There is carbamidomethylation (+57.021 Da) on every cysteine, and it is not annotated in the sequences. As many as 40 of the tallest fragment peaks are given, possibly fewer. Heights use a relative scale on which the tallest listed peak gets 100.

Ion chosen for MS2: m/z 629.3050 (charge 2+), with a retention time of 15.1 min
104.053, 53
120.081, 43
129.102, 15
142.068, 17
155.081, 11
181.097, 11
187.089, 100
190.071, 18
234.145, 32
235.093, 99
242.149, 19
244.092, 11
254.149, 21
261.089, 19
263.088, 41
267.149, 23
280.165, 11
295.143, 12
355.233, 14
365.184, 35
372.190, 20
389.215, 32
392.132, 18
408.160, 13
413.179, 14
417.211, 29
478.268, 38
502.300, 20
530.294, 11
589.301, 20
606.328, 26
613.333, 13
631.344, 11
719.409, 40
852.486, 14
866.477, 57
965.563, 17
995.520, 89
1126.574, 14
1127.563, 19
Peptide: MMEFLQLMSK
Match probability: 99%
Other candidates: none
Mods: none
Molecular formula: C55H92N12O15S3
Theoretical neutral mass: 1256.5967 Da
Precursor error: -1.0 ppm
Bonds covered: 7 of 9
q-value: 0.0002
Observed mass: 1256.595 Da
Residues the ladder does not order: S9-K10
Identified fragments:
| m/z | ion |
|---|---|
| 104.053 | immonium M |
| 120.081 | immonium F |
| 129.102 | y1-18 |
| 234.145 | y2 |
| 235.093 | a2 |
| 242.149 | internal-LQ |
| 261.089 | internal-ME |
| 263.088 | b2 |
| 355.233 | internal-LQL |
| 365.184 | y3 |
| 389.215 | internal-FLQ |
| 392.132 | b3 |
| 408.160 | internal-MEF |
| 478.268 | y4 |
| 502.300 | internal-FLQL |
| 589.301 | y5-17 |
| 606.328 | y5 |
| 719.409 | y6 |
| 866.477 | y7 |
| 995.520 | y8 |

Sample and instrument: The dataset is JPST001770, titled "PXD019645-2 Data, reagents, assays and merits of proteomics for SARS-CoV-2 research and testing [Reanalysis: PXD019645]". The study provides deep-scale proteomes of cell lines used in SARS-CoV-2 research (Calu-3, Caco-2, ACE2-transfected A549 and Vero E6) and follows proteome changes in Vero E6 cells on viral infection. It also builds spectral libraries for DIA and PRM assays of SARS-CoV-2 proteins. Digestion of the proteins employed trypsin. The mass spectrometer was Orbitrap Fusion Lumos.